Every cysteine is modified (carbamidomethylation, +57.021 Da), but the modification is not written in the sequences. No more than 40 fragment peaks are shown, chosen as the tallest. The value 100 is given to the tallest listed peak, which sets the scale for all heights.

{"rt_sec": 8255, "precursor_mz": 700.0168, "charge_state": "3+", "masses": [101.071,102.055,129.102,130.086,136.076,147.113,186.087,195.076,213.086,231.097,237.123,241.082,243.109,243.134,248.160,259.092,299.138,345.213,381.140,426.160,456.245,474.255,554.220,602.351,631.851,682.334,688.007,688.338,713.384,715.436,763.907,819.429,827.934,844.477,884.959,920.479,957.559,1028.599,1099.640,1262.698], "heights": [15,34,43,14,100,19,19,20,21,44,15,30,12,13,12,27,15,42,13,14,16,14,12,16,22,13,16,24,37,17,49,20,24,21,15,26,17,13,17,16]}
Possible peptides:
1. EEANQTYYAALEIKEPTK (confidence 0.99)
Mods: none
Elemental formula: C93H144N22O33
Theoretical neutral mass: 2097.0266 Da
Backbone bonds with an ion: 16 of 17
From protein: BMA-DIM-1 (bma-dim-1, A0A0K0J5A2)
Organism: Brugia malayi
Order not fixed by the main ion series: none
Marked peaks:
* 147.113 = y1
* 248.160 = y2
* 345.213 = y3
* 474.255 = y4
* 602.351 = y5
* 715.436 = y6
* 844.477 = y7
* 957.559 = y8
* 1028.599 = y9
* 1099.640 = y10
* 1262.698 = y11
* 631.851 = y11^2+
* 713.384 = y12^2+
* 763.907 = y13^2+
* 827.934 = y14^2+
* 884.959 = y15^2+
* 920.479 = y16^2+
* 259.092 = b2
* 129.102 = y1-H2O
* 130.086 = y1-NH3
* 456.245 = y4-H2O
* 819.429 = y14-NH3^2+
* 241.082 = b2-H2O
* 426.160 = b4-H2O
* 554.220 = b5-H2O
* 102.055 = a1
* 231.097 = a2
* 186.087 = internal AN
* 243.109 = internal NQ
* 243.134 = internal LE
* 101.071 = Q immonium
* 136.076 = Y immonium

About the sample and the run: The biological source of the sample is Brugia malayi. Sample conditions: material: whole worms; time: adult male; treatment: PNGase F deglycosylation in 18O water; extract: total tryptic peptides (no enrichment). Digestion enzyme: trypsin. Acquisition was done on Q Exactive.